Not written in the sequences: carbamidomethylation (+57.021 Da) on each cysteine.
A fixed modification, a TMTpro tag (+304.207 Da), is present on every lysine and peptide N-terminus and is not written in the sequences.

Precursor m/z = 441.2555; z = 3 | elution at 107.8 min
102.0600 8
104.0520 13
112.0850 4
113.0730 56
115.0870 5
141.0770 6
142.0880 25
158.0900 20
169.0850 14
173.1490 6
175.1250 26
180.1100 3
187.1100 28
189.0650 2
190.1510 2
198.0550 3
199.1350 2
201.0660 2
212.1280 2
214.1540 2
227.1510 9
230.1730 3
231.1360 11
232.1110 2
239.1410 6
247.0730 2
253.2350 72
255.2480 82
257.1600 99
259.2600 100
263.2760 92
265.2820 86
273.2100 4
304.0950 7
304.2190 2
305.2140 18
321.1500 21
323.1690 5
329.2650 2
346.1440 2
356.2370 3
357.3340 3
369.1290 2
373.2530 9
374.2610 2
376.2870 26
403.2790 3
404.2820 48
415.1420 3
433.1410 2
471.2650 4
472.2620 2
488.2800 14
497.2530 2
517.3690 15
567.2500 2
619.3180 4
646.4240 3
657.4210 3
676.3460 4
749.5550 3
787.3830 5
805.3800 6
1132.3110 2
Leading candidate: VLEGMDVVR, high
Molecular formula: C51[13C]7H101N13[15N]2O17S
Theoretical neutral mass: 1320.7396 Da
Error: +3.8 ppm
Intensity explained: 29%
Cleavages seen: 6 of 8
Protein match: Peptidyl-prolyl cis-trans isomerase (Ppib, G3H533)
Species: Cricetulus griseus
Neutral mass: 1320.745 Da
Residues the ladder does not order: V7-R9
Ion assignments: Imm-M = 104.0520; Imm-R-NH3 = 112.0850; y1-NH3 = 158.0900; y2-NH3 = 257.1600; internal GMD = 304.0950; tag ion = 305.2140; internal MDV = 346.1440; y3 = 373.2530; a1 = 376.2870; b1 = 404.2820; y4 = 488.2800; b2 = 517.3690; y5 = 619.3180; y6 = 676.3460; y7-H2O = 787.3830; y7 = 805.3800

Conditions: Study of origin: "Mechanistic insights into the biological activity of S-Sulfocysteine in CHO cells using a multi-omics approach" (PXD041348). Sample from Cricetulus griseus. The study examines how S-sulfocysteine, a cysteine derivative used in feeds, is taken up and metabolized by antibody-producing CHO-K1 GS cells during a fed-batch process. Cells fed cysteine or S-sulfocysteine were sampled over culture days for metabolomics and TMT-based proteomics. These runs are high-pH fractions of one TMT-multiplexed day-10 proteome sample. Experimental condition: run type: fraction series; strain: CHO-K1 GS; material: cells; extract: tryptic peptides, high pH reversed-phase fraction; fraction: fraction 2. Peptides were produced with trypsin as the protease. These spectra were measured on timsTOF Pro.